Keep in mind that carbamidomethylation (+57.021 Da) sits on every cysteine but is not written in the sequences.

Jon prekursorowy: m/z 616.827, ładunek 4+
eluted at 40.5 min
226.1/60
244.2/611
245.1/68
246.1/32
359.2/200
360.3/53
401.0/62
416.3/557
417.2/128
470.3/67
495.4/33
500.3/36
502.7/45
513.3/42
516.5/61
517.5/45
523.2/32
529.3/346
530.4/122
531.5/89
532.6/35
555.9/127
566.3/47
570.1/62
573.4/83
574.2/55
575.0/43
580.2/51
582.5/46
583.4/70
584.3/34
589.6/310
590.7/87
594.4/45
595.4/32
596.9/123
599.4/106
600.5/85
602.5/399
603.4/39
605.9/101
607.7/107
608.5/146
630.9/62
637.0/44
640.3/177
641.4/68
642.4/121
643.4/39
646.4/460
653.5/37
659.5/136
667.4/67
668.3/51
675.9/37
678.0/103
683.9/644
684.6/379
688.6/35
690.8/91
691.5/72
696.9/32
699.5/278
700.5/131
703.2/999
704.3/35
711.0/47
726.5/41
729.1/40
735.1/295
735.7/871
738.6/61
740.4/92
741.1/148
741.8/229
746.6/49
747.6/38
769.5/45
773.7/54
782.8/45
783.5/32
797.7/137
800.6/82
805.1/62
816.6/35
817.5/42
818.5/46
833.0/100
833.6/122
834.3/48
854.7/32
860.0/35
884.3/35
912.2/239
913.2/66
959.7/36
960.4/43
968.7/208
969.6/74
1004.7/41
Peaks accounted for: 244.2 = y_2 +PK, 359.2 = y_3 +D, 416.3 = y_4 +G, 529.3 = y_5 +I, 642.4 = y_6 +L, 699.5 = y_7 +G, 800.6 = y_8 +T, 690.8 = b_12++, 740.4 = b_13++ +V, 797.7 = b_15++ +GG, 833.0 = b_16++ +A, 555.9 = b_16+++, 589.6 = b_17+++ +T, 912.2 = b_18++ +G, 608.5 = b_18+++, 968.7 = b_19++ +L, 646.4 = b_19+++, 683.9 = b_20+++ +I, 783.5 = y_8-NH3, 599.4 = y_13++ or y_18+++, 360.3 = y_3 iso1, 417.2 = y_4 iso1, 530.4 = y_5 iso1, 643.4 = y_6 iso1, 700.5 = y_7 iso1
Leading candidate: AM[Oxidation]QEHGHHPLLLVGGATGLIGDPK, probability 98%
Chemical formula: C108H174N32O32S
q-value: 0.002
From protein: Tyrosine--tRNA ligase (tyrS, U1F7P7)
Residues: 58-81
Organism: Cutibacterium granulosum
Order not shown by the fragments: A1-L12, P23-K24

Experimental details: Biological source: Cutibacterium granulosum DSM 20700. Proteins were subjected to digestion with trypsin. The instrument was Orbitrap Fusion Lumos, and the fragmentation method was CID. Expect fragment mass errors of up to 0.5 m/z.